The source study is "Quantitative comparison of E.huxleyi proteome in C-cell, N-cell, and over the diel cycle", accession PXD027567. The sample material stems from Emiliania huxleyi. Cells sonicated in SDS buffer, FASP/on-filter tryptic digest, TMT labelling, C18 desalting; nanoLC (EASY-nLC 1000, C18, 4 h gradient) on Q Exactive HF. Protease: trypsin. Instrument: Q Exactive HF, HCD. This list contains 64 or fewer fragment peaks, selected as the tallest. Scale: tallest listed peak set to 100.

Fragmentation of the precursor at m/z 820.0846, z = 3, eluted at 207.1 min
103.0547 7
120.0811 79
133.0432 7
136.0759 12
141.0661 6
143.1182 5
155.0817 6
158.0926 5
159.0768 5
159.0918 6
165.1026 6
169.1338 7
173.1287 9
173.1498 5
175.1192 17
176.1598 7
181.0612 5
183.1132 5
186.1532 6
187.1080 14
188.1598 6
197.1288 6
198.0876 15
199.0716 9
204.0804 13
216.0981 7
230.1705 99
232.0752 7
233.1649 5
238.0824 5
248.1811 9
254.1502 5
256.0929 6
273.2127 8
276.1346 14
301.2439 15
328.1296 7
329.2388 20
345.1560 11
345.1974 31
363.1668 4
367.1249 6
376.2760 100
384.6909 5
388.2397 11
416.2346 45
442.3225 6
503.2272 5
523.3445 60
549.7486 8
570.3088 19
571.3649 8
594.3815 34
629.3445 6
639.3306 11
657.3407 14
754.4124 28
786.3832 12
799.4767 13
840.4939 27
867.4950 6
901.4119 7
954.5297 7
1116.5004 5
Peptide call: [TMT6plex]-DAPGSEN[Deamidated]GTGLFQSIC[Carbamidomethyl]AFK[TMT6plex] (confidence 0.99)
Intensity explained: 69%
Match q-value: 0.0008
Precursor neutral mass: 2457.232 Da
Explained peaks:
y1	376.2760
intact tag	230.1705
F immonium	120.0811
y2	523.3445
b2	416.2346
y3	594.3815
b1	345.1974
y4	754.4124
b4	570.3088
internal QS-H2O	198.0876
internal FQ	276.1346
b5	657.3407
internal C[Carbamidomethyl]A-CO	204.0804
b6	786.3832
a2	388.2397
internal FQS-H2O	345.1560
b5-H2O	639.3306
internal C[Carbamidomethyl]A	232.0752
b7	901.4119
C(cam) immonium	133.0432
internal QS	216.0981
y6	954.5297
y5	867.4950
internal GT-H2O	141.0661
a5	629.3445
internal PG	155.0817
internal GT	159.0768
b10	1116.5004
internal FQS	363.1668